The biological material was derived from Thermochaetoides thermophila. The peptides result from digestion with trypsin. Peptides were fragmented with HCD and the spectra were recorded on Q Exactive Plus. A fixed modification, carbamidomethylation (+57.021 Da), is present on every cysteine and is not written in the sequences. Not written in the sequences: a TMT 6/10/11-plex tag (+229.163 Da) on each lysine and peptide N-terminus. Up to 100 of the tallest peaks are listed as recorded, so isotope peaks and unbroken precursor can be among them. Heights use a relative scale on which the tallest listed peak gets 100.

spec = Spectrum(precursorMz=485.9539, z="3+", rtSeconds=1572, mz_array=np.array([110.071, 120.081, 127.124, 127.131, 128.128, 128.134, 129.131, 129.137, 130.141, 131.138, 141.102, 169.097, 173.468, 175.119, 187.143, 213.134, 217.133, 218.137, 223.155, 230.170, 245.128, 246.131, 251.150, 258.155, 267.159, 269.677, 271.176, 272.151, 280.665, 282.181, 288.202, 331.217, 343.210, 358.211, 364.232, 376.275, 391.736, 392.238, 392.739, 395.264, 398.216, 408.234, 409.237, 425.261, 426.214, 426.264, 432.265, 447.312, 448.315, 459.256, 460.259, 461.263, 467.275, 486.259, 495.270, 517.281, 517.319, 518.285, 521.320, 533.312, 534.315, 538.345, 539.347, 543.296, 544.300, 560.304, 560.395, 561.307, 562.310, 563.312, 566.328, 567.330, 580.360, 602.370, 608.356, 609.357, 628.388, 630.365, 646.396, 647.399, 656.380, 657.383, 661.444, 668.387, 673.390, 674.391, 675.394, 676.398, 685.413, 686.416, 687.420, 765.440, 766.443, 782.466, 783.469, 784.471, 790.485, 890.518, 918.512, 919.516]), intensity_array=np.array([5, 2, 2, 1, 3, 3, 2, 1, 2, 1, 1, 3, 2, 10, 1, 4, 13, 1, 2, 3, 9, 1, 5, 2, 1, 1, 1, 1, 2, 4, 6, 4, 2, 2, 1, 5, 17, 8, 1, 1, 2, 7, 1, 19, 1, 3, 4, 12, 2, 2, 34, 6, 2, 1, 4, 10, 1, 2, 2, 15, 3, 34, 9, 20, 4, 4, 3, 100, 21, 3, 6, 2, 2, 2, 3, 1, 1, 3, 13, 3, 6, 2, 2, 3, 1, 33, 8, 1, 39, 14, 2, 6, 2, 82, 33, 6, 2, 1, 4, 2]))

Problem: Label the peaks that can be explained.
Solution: y1 +R 175.119 | y2 +L 288.202 | y3 +H 425.261 | y3 2+ 213.134 | y4 +L 538.345 | y4 2+ 269.677 | y5 +F 685.413 | y5 2+ 343.210 | y6 +P 782.466 | y6 2+ 391.736 | b1 +T 331.217 | b2 +E 460.259 | b3 +T 561.307 | b4 +I 674.391 | b6 +PF 918.512 | y2-NH3 271.176 | y3-NH3 408.234 | y4-NH3 521.320 | y5-NH3 668.387 | y6-NH3 765.440 | b3-H2O 543.296 | b4-H2O 656.380 | a2 432.265 | a3 533.312 | a4 646.396 | a6 890.518 | int PF-CO 217.133 | int LH-CO 223.155 | int PF 245.128 | int LH 251.150 | int IPF 358.211 | int LHL 364.232 | int FLH 398.216 | int TIPF 459.256 | int PFLH 495.270 | int PFLHL 608.356 | imm(H) 110.071 | imm(F) 120.081 | tag ion 230.170 | reporter ion 127.124 | reporter ion 127.131 | reporter ion 128.128 | reporter ion 128.134 | reporter ion 129.131 | reporter ion 129.137 | reporter ion 130.141 | reporter ion 131.138 | int PF-CO 13C 218.137 | int PF 13C 246.131 | y6 2+ 13C 392.238 | y6 2+ 13C2 392.739 | y3-NH3 13C 409.237 | y3 13C 426.264 | b2 13C 461.263 | a3 13C 534.315 | y4 13C 539.347 | b3-H2O 13C 544.300 | b3 13C 562.310 | b3 13C2 563.312 | int PFLHL 13C 609.357 | a4 13C 647.399 | b4-H2O 13C 657.383 | b4 13C 675.394 | b4 13C2 676.398 | y5 13C 686.416 | y5 13C2 687.420 | y6-NH3 13C 766.443 | y6 13C 783.469 | y6 13C2 784.471 | b6 13C 919.516

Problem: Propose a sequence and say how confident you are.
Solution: TETIPFLHLR (near certain, 99%)

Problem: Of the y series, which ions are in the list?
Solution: y1, y2, y3, y4, y5 and y6.